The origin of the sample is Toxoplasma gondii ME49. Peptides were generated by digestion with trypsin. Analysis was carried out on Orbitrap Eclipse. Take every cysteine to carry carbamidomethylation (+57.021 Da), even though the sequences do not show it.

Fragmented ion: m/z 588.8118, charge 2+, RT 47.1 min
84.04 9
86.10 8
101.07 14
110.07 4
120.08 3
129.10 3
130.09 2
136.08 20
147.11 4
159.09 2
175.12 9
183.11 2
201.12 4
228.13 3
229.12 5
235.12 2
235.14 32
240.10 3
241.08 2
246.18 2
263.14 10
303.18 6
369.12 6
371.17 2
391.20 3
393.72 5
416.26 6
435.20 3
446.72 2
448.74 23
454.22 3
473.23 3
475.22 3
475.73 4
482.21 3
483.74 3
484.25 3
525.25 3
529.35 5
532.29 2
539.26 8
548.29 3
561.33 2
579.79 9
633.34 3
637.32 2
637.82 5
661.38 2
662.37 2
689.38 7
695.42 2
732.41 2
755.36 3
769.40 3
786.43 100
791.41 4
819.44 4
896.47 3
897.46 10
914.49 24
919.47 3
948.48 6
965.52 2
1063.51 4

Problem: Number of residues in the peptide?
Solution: The peptide has 9 residues.

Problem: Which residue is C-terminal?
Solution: Arginine (R)

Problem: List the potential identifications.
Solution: YVQPCLLQR [99%]

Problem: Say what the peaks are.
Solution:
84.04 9 immonium Q-NH3
86.10 8 immonium L/I
101.07 14 immonium Q
110.07 4 none
120.08 3 none
129.10 3 none
130.09 2 none
136.08 20 immonium Y
147.11 4 none
159.09 2 none
175.12 9 y1
183.11 2 none
201.12 4 none
228.13 3 internal VQ
229.12 5 none
235.12 2 none
235.14 32 a2
240.10 3 none
241.08 2 none
246.18 2 none
263.14 10 b2
303.18 6 y2
369.12 6 none
371.17 2 internal PCL
391.20 3 b3
393.72 5 y6 2+
416.26 6 y3
435.20 3 none
446.72 2 none
448.74 23 none
454.22 3 none
473.23 3 none
475.22 3 none
475.73 4 none
482.21 3 none
483.74 3 none
484.25 3 none
525.25 3 none
529.35 5 y4
532.29 2 none
539.26 8 none
548.29 3 none
561.33 2 none
579.79 9 none
633.34 3 none
637.32 2 none
637.82 5 none
661.38 2 none
662.37 2 none
689.38 7 y5
695.42 2 none
732.41 2 none
755.36 3 none
769.40 3 y6-NH3
786.43 100 y6
791.41 4 none
819.44 4 none
896.47 3 none
897.46 10 y7-NH3
914.49 24 y7
919.47 3 none
948.48 6 none
965.52 2 none
1063.51 4 none
Looks chimeric with: LDESVNQMIK [z=2] - y1 147.11, b2 229.12, y5 633.34, y6 732.41, y7 819.44, y8 948.48, y9 1063.51